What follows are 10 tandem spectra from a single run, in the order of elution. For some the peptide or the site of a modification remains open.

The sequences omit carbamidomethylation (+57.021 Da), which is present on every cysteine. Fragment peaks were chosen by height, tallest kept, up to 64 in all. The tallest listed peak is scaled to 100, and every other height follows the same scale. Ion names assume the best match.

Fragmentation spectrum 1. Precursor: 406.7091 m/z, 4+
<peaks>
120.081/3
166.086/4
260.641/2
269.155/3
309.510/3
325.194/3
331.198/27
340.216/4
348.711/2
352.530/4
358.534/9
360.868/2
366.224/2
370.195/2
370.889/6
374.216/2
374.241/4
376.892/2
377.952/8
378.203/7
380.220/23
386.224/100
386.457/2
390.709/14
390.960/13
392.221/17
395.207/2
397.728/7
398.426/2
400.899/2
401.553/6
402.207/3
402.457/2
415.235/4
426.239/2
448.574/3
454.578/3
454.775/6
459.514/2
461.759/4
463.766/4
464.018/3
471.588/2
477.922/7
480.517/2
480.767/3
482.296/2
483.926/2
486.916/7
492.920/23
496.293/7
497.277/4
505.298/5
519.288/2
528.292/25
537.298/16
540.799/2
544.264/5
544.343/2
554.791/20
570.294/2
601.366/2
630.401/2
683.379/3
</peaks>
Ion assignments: 166.086 = y1+ | 537.298 = y4+ | 269.155 = y4++ | 377.952 = y13++++ | 544.264 = b10++ | 448.574 = b12+++ | 486.916 = b13+++ | 519.288 = y4-H2O+ | 260.641 = y4-NH3++ | 390.709 = parent-CH4SO++++ | 402.207 = parent-H2O++++ | 120.081 = imm F | 378.203 = y13++++ isotope | 390.960 = parent-CH4SO++++ isotope | 402.457 = parent-H2O++++ isotope
Likeliest peptide: DARGSKLM[Oxidation]PDKKDF
Reliability: 60%

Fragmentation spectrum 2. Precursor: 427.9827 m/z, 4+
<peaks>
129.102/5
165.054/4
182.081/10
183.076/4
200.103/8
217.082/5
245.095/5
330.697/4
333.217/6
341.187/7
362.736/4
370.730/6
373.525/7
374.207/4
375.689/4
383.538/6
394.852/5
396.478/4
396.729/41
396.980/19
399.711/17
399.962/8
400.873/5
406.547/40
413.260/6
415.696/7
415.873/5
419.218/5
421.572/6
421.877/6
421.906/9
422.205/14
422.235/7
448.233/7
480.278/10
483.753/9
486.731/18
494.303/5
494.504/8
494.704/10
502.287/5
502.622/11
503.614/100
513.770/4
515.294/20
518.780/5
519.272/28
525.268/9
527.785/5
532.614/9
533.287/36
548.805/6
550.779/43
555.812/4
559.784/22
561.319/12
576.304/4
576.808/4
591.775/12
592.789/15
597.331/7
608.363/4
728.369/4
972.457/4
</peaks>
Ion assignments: 448.233 = y3+ | 561.319 = y4+ | 330.697 = y5++ | 480.278 = y9++ | 548.805 = y10++ | 597.331 = y11++ | 375.689 = b6++ | 525.268 = b10++ | 383.538 = b11+++
Likeliest peptide: CKNIPHGGGKVIRCL
Reliability: 90%
Monoisotopic mass: 1707.9025 Da
Cleavages seen: 6 of 14
Species: Chlamydomonas reinhardtii
Order not fixed by the main ion series: C1-I4, G7-K10, R13-L15

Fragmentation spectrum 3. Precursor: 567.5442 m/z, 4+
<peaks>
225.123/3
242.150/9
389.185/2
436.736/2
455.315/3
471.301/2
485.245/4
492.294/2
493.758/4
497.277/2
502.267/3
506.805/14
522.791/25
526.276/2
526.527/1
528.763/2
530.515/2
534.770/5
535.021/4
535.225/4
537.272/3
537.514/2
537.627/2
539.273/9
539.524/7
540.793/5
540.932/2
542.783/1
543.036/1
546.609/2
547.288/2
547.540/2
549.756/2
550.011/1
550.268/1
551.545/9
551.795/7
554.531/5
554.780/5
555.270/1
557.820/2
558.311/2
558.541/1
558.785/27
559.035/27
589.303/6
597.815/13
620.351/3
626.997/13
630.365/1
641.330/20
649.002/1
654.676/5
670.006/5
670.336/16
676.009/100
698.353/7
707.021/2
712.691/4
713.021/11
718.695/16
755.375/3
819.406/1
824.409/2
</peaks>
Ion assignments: 492.294 = y4+ | 620.351 = y5+ | 497.277 = y9++ | 540.793 = y10++ | 597.815 = y11++ | 641.330 = y12++ | 698.353 = y13++ | 755.375 = y14++ | 819.406 = y15++ | 546.609 = y15+++ | 589.303 = y16+++ | 626.997 = y17+++ | 676.009 = y18+++ | 718.695 = y19+++ | 539.273 = y19++++ | 242.150 = b2+ | 389.185 = b3+ | 502.267 = b4+ | 630.365 = b5+ | 436.736 = b7++ | 493.758 = b8++ | 537.272 = b9++ | 824.409 = b15++ | 225.123 = b2-NH3+ | 485.245 = b4-NH3+ | 528.763 = b9-NH3++ | 551.545 = parent-CH4SO++++ | 539.524 = y19++++ isotope | 551.795 = parent-CH4SO++++ isotope
Likeliest peptide: IQM[Oxidation]LKQNNSNSTSGKQAVRF
Reliability: 99%
Monoisotopic mass: 2266.1488 Da
Cleavages seen: 13 of 19
Order not fixed by the main ion series: T12-K15, A17-F20

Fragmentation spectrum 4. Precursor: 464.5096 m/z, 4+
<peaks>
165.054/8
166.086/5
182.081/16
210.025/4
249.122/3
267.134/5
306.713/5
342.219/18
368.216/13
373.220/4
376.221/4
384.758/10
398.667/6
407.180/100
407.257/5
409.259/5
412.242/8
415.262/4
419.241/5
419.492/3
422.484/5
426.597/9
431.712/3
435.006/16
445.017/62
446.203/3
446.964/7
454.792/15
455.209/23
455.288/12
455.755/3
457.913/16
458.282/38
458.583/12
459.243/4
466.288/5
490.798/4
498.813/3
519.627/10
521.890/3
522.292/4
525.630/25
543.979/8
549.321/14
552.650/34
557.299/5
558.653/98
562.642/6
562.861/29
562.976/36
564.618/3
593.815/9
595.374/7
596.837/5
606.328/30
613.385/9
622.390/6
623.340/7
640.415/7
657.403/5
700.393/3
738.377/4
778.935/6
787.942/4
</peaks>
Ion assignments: 182.081 = y1+ | 738.377 = y6+ | 593.815 = y10++ | 490.798 = b9++ | 373.220 = b10+++ | 787.942 = b14++ | 525.630 = b14+++ | 558.653 = b15+++ | 778.935 = b14-H2O++
Likeliest peptide: GRKVVEPTLHERATVY
Reliability: 90%
Monoisotopic mass: 1854.0112 Da
Cleavages seen: 5 of 15
Order not fixed by the main ion series: G1-E6, P7-L9, E11-T14

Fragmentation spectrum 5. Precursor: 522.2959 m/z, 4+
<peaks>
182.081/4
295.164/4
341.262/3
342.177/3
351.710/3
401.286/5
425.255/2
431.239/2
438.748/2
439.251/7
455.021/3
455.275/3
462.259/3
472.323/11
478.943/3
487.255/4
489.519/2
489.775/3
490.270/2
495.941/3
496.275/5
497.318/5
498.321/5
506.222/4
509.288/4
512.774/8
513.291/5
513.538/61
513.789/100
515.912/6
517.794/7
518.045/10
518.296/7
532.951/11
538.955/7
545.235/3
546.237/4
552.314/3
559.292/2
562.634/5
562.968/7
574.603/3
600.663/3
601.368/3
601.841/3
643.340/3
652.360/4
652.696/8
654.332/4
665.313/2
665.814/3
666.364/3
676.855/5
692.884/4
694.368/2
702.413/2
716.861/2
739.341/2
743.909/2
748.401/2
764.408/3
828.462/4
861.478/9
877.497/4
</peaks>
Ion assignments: 401.286 = y3+ | 472.323 = y4+ | 601.368 = y5+ | 702.413 = y6+ | 351.710 = y6++ | 692.884 = b14++ | 462.259 = b14+++ | 495.941 = b15+++ | 538.955 = b16+++ | 562.634 = b17+++ | 652.360 = b19+++ | 517.794 = parent-H2O++++ | 518.045 = parent-NH3++++ | 496.275 = b15+++ isotope | 518.296 = parent-NH3++++ isotope | 562.968 = b17+++ isotope | 652.696 = b19+++ isotope
Likeliest peptide: DTIVKVKGGGLMGQTEAIRL
Reliability: 90%
Monoisotopic mass: 2085.1616 Da
Cleavages seen: 5 of 19
Species: Chlamydomonas reinhardtii
Order not fixed by the main ion series: D1-Q14, I18-R19

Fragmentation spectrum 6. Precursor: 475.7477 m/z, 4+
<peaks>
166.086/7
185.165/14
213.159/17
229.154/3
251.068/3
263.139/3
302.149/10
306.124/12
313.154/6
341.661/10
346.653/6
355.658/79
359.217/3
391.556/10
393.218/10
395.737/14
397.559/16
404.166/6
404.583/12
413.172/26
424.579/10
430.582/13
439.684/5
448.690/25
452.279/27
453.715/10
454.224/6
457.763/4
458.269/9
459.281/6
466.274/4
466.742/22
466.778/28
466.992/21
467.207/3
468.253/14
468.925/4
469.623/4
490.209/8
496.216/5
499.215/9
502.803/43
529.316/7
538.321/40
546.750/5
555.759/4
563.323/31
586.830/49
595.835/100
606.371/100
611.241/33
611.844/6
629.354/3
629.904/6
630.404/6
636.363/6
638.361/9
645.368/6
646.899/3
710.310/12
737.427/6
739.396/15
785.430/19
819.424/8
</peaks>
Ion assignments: 166.086 = y1+ | 395.737 = y7++ | 452.279 = y8++ | 502.803 = y9++ | 538.321 = y10++ | 359.217 = y10+++ | 595.835 = y11++ | 397.559 = y11+++ | 645.368 = y12++ | 430.582 = y12+++ | 468.925 = y13+++ | 496.216 = b5+ | 611.241 = b6+ | 306.124 = b6++ | 710.310 = b7+ | 355.658 = b7++ | 413.172 = b8++ | 448.690 = b9++ | 499.215 = b10++ | 555.759 = b11++ | 529.316 = y10-H2O++ | 586.830 = y11-H2O++ | 636.363 = y12-H2O++ | 346.653 = b7-H2O++ | 404.166 = b8-H2O++ | 439.684 = b9-H2O++ | 490.209 = b10-H2O++ | 546.750 = b11-H2O++
Likeliest peptide: AHSEADVDATIAAARRVF
Reliability: 90%
Monoisotopic mass: 1898.9599 Da
Cleavages seen: 8 of 17
Species: Chlamydomonas reinhardtii
Order not fixed by the main ion series: A1-A5, A12-V17

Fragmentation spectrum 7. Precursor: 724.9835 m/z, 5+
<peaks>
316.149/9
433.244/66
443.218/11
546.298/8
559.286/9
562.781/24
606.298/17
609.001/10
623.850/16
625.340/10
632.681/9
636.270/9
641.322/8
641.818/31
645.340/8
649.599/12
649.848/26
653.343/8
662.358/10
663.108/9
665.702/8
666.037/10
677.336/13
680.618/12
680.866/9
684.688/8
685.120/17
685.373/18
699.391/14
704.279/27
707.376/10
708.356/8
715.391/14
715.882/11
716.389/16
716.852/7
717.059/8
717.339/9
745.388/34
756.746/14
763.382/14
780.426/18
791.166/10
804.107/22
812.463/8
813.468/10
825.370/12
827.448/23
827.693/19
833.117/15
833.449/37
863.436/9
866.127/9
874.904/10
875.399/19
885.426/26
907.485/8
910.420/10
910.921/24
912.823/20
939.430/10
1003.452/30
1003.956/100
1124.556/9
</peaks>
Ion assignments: 316.149 = y3+ | 717.339 = y7+ | 885.426 = y9+ | 443.218 = y9++ | 1124.556 = y12+ | 562.781 = y12++ | 606.298 = y13++ | 641.818 = y14++ | 677.336 = y15++ | 763.382 = y17++ | 863.436 = y19++ | 609.001 = b20+++ | 632.681 = b21+++ | 665.702 = b22+++ | 699.391 = b23+++ | 756.746 = b25+++ | 780.426 = b26+++ | 804.107 = b27+++ | 833.117 = b28+++ | 912.823 = b31+++ | 939.430 = y10-NH3+ | 666.037 = b22+++ isotope | 833.449 = b28+++ isotope
Likeliest peptide: RAEVAEAKKAAAAATAAATAAVTATAASPAAPADSAKPAE
Reliability: 90%
Monoisotopic mass: 3619.8806 Da
Cleavages seen: 11 of 39
Species: Chlamydomonas reinhardtii
Order not fixed by the main ion series: R1-A20, A24-T25, P29-A31, P32-A33, D34-K37, P38-E40

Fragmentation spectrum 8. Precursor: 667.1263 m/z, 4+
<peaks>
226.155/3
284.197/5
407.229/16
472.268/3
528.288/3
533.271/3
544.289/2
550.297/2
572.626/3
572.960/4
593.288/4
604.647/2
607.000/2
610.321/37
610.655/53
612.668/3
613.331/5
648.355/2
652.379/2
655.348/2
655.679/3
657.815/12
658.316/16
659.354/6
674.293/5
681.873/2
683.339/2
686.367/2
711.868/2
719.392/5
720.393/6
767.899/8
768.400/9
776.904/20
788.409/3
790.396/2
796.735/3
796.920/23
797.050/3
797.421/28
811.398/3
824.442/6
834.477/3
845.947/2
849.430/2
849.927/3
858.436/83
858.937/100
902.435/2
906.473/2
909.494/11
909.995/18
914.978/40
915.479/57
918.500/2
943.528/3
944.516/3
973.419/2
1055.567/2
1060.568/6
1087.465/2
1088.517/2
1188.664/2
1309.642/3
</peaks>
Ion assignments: 681.873 = y12++ | 652.379 = b12++ | 944.516 = b17++
Likeliest peptide: AAHLKANDKIQLPSWVDVVKTGKF
Reliability: 60%

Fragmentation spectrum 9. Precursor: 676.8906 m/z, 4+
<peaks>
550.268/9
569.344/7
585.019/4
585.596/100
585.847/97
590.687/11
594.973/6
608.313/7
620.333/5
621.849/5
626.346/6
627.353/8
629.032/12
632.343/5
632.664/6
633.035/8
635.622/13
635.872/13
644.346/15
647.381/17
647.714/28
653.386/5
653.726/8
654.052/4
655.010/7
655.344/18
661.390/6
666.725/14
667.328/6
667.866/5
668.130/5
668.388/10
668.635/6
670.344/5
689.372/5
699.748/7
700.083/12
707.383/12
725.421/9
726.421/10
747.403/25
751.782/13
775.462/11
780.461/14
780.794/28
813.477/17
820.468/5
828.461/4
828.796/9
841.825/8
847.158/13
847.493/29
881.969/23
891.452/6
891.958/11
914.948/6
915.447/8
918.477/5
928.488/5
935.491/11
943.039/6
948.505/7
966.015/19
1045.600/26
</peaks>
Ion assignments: 608.313 = y5+ | 707.383 = y6+ | 820.468 = y7+ | 935.491 = y8+ | 653.386 = y18+++ | 747.403 = b7+ | 590.687 = b17+++ | 943.039 = b18++ | 629.032 = b18+++ | 666.725 = b19+++ | 699.748 = b20+++ | 751.782 = b21+++ | 775.462 = b22+++ | 813.477 = b23+++ | 847.158 = b24+++ | 689.372 = y6-H2O+ | 700.083 = b20+++ isotope | 847.493 = b24+++ isotope
Likeliest peptide: KLAGVYDPKKVIGVTSLDIVRANTF
Reliability: 90%
Monoisotopic mass: 2703.5323 Da
Cleavages seen: 9 of 24
Species: Chlamydomonas reinhardtii
Order not fixed by the main ion series: K1-D7, P8-L17

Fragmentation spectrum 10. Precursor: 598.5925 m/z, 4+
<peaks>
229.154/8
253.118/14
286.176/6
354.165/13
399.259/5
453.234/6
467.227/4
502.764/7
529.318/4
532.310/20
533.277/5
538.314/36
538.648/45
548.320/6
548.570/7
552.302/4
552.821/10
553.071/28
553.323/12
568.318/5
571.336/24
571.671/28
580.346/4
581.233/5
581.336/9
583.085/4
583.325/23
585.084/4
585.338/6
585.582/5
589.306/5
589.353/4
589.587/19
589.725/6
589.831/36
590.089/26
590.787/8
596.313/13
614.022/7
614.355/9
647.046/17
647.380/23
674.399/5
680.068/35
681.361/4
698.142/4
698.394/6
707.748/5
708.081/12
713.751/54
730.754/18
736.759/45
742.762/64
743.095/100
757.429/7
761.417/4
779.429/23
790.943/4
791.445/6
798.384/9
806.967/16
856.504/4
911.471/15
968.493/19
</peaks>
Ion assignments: 253.118 = y2+ | 354.165 = y3+ | 453.234 = y4+ | 552.302 = y5+ | 779.429 = y7+ | 757.429 = b13++ | 806.967 = b14++ | 538.314 = b14+++ | 856.504 = b15++ | 571.336 = b15+++ | 614.022 = b16+++ | 647.046 = b17+++ | 680.068 = b18+++ | 713.751 = b19+++ | 742.762 = b20+++ | 761.417 = y7-H2O+ | 286.176 = int SVV | 538.648 = b14+++ isotope | 571.671 = b15+++ isotope | 614.355 = b16+++ isotope | 647.380 = b17+++ isotope | 743.095 = b20+++ isotope
Likeliest peptide: IVIRKRDNFVGQSVVQVVTSF
Reliability: 90%
Monoisotopic mass: 2390.3434 Da
Cleavages seen: 8 of 20
Species: Chlamydomonas reinhardtii
Order not fixed by the main ion series: I1-S13

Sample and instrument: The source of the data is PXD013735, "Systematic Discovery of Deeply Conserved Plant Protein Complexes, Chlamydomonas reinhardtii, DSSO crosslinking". In terms of species, the sample is from Chlamydomonas reinhardtii. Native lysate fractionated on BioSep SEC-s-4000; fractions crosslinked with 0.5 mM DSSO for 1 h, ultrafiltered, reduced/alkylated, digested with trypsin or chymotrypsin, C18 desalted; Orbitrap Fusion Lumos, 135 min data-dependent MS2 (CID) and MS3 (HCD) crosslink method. Sample details: run type: fraction series; strain: UTEX 90; material: whole-cell native extract; treatment: DSSO crosslinking (0.5 mM, 1 hour); extract: size exclusion chromatography fraction of native extract; fraction: SEC fraction 6. The peptides result from digestion with chymotrypsin. Spectra were acquired by CID fragmentation; the instrument was Orbitrap Fusion Lumos.